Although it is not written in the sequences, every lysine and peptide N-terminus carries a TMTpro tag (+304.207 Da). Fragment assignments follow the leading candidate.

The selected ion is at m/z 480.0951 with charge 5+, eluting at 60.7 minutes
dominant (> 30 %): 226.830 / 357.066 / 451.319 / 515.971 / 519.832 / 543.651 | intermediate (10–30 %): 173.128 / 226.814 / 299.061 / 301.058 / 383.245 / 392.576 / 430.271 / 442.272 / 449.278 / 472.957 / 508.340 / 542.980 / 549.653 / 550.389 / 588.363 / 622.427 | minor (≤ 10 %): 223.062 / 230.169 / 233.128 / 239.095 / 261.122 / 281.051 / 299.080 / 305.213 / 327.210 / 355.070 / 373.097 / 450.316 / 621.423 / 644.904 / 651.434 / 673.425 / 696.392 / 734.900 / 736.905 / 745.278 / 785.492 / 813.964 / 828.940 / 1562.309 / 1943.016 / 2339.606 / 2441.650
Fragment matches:
m/z 305.213: tag ion
m/z 392.576: b5+++
m/z 430.271: b6+++
m/z 449.278: b7+++
m/z 451.319: y1
m/z 472.957: b8+++
m/z 515.971: b9+++
m/z 519.832: b4++
m/z 549.653: b10+++
m/z 550.389: y2
m/z 588.363: b5++
m/z 644.904: b6++
m/z 651.434: y3
Peptide call: KFPGHLGAETVTVK
Confidence in the match: 99%
Theoretical neutral mass: 2395.4409 Da
Precursor error: -0.7 ppm
Cleavages seen: 10 of 13
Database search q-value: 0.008
Measured neutral mass: 2395.439 Da

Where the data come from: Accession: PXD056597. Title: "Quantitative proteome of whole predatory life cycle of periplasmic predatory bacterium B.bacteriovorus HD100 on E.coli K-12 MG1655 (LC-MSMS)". The sample under study is from Bdellovibrio bacteriovorus HD100. Sample details: strain: HD100 and K-12 MG1655; material: cell pellet; genotype: wild type; medium: Ca/HEPES buffer. The peptides result from digestion with trypsin. The instrument was Orbitrap Fusion Lumos.